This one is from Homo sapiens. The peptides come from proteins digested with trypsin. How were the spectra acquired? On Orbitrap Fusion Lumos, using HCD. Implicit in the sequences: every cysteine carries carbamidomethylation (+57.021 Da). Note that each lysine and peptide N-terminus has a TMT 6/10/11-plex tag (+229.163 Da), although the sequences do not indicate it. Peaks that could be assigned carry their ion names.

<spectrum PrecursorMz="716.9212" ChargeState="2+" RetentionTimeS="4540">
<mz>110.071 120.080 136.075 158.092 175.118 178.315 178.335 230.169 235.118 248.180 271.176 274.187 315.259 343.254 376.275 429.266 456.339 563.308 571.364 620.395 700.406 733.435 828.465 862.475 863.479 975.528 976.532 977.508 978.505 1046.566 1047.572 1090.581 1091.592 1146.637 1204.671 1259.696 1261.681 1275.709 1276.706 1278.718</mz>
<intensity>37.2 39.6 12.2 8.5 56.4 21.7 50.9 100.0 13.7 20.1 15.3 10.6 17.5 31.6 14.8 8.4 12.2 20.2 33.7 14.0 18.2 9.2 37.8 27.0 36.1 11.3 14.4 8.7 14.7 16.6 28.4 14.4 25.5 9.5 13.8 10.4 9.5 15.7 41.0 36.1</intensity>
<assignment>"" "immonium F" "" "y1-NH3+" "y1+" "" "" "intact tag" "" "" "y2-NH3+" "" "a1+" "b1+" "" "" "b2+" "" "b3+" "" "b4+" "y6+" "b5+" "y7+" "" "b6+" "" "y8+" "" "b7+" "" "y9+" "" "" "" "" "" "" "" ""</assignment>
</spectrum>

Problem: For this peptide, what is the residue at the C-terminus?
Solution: Arginine (R)

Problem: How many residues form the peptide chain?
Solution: Peptide length = 10 residues.

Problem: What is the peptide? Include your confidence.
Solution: LLDEQFAVLR
Match confidence: 0.99
Other candidates: none in contention

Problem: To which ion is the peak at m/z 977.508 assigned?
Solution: Ion: y8+. m/z: 977.508. Corresponds to the last 8 residues (DEQFAVLR), charge 1+.

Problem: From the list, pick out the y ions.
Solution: y1, y6, y7, y8 and y9.

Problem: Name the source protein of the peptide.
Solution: Huntingtin-interacting protein 1-related protein (HIP1R, O75146), residues 616 to 625.

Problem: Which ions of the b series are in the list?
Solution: b1, b2, b3, b4, b5, b6 and b7.